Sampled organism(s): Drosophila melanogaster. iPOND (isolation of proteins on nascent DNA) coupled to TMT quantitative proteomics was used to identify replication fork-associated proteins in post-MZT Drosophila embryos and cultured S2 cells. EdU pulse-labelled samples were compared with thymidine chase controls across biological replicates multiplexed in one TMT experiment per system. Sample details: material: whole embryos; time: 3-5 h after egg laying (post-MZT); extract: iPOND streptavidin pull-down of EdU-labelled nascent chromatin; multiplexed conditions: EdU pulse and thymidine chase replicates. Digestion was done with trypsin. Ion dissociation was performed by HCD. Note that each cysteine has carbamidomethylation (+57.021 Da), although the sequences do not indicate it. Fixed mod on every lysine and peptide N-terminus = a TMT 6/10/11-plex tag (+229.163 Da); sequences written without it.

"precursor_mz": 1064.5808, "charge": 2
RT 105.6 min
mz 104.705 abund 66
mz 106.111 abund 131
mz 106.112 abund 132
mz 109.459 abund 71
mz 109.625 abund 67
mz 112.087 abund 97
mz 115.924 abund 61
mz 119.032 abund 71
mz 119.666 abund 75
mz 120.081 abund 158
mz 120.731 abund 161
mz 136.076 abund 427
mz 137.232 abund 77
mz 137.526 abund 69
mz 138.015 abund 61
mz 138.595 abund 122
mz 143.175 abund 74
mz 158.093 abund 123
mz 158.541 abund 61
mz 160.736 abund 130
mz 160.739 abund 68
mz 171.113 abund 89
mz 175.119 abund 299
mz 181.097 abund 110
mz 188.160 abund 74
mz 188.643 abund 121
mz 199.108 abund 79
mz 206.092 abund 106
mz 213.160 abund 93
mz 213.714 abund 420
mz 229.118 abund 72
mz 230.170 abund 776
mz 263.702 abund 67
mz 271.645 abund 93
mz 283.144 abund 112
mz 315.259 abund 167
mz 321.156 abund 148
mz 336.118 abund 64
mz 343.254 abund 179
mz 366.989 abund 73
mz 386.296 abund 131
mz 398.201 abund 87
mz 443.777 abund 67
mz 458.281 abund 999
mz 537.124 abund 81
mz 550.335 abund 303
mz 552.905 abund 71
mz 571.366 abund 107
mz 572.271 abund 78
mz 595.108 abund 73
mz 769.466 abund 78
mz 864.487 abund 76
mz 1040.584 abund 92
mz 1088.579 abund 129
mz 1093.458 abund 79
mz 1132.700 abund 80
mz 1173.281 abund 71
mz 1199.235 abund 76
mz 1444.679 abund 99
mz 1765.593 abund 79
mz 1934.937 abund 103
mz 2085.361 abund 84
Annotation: 175.119: y1 | 550.335: y4 | 1088.579: y8 | 343.254: b1 | 458.281: b2 | 571.366: b3 | 769.466: b5 | 1040.584: b8 | 158.093: y1-NH3 | 321.156: y2-NH3 | 315.259: a1 | 336.118: internal GDY | 112.087: R-NH3 immonium | 120.081: F immonium | 136.076: Y immonium | 230.170: cleaved tag
Leading candidate: LDLPTVGDYFLDLVYR 90%
Modifications: only the fixed ones
Elemental formula: C98[13C]4H155N20[15N]O28
Calculated monoisotopic mass: 2127.1455 Da
Explained intensity: 49%
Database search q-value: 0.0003
Organism: Drosophila melanogaster
Residues whose order the peaks leave open: P4-T5, V6-D8, Y9-D12, L13-Y15